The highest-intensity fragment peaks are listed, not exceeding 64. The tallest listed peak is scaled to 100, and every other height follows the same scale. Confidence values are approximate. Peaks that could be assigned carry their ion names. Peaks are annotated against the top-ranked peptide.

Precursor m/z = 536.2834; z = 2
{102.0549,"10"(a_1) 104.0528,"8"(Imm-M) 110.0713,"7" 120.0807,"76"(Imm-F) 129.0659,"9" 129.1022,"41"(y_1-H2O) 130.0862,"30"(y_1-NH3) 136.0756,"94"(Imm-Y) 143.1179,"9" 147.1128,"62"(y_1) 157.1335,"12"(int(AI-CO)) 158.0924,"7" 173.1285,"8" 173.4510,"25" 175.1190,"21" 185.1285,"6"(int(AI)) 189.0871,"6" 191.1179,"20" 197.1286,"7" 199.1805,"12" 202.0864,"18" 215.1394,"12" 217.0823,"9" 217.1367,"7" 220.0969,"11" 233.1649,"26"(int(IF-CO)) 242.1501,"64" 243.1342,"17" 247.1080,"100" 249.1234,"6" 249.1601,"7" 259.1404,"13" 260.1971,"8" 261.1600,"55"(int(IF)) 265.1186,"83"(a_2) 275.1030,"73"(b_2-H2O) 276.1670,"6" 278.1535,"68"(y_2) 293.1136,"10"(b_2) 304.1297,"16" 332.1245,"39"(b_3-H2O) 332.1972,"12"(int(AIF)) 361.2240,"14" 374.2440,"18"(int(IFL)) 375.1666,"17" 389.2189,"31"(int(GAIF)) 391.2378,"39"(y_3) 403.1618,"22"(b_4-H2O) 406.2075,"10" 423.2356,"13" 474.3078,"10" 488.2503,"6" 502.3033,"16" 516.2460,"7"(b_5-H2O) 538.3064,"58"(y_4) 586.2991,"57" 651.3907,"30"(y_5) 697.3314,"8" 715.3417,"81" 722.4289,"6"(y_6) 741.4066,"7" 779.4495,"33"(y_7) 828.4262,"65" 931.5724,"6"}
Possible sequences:
1. EYGAIFLMK, probability 99%
PTMs: none
Elemental formula: C51H78N10O13S
Precursor error: +4.8 ppm
Share of listed intensity explained: 56%
Cleavages seen: 7 of 8
Precursor neutral mass: 1070.552 Da
Order not shown by the fragments: E1-Y2
Probable second peptide in the scan: AGIIEYFTR/2 at m/z 535.29, with b_2 129.0659, y_1 175.1190, b_3 242.1501, y_2 276.1670, y_3 423.2356, y_4 586.2991, y_5 715.3417, y_6 828.4262

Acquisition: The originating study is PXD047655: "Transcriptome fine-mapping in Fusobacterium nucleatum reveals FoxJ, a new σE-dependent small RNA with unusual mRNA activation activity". The origin of the sample is Fusobacterium nucleatum subsp. nucleatum ATCC 23726. Sample details: strain: ATCC 23726; material: cells; genome: NZ_CP028109.1. Digested with trypsin. Fragment spectra were generated by HCD and measured on Orbitrap Fusion.